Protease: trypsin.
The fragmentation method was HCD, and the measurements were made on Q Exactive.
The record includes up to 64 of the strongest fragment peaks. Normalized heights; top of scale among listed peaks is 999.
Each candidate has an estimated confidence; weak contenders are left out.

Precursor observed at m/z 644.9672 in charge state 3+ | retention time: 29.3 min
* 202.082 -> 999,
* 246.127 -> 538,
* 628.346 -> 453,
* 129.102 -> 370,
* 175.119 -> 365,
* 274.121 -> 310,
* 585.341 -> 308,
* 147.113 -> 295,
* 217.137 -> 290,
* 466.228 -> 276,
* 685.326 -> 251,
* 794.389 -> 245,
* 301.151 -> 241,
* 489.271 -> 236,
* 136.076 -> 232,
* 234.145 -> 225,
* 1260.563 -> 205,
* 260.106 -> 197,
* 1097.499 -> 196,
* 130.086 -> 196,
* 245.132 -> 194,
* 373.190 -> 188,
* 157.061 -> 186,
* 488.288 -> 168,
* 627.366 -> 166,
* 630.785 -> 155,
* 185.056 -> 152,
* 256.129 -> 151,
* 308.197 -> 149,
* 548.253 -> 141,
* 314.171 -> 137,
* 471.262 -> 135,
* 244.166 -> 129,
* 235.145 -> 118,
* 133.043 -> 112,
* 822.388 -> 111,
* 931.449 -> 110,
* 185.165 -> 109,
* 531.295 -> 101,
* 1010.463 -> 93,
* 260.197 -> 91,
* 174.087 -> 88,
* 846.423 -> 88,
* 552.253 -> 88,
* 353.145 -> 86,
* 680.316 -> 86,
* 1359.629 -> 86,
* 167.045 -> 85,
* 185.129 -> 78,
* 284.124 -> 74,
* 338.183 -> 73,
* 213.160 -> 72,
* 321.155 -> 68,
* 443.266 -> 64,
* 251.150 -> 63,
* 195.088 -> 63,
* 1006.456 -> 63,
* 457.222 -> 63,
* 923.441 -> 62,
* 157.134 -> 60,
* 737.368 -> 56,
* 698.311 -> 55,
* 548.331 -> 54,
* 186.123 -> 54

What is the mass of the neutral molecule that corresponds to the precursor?
1931.880 Da, obtained as 3 × (m/z − 1.00728).

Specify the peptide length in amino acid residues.
A total of 17 residues.

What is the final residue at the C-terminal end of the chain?
Lysine (K).

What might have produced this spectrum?
SNVC[Carbamidomethyl]IVYSSTHHGNTEK
Posterior probability: 99%
Next best: none found

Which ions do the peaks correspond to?
202.082 [b2] | 246.127 [y4²⁺] | 129.102 [y1-H2O] | 147.113 [y1] | 685.326 [y6] | 301.151 [b3] | 136.076 [immonium Y] | 1260.563 [y11] | 1097.499 [y10] | 130.086 [y1-NH3] | 373.190 [int(VC[Carbamidomethyl]I)] | 630.785 [y11²⁺] | 185.056 [b2-NH3] | 133.043 [immonium C(cam)] | 822.388 [y7] | 1010.463 [b9] | 174.087 [a2] | 680.316 [y12²⁺] | 1359.629 [y12] | 284.124 [b3-NH3]

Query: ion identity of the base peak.
The peak at m/z 202.082 belongs to b2, i.e. the first 2 residues (SN), charge 1+.

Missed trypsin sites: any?
No missed sites.

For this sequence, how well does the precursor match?
theoretical_mz=644.9671; error=+0.1 ppm.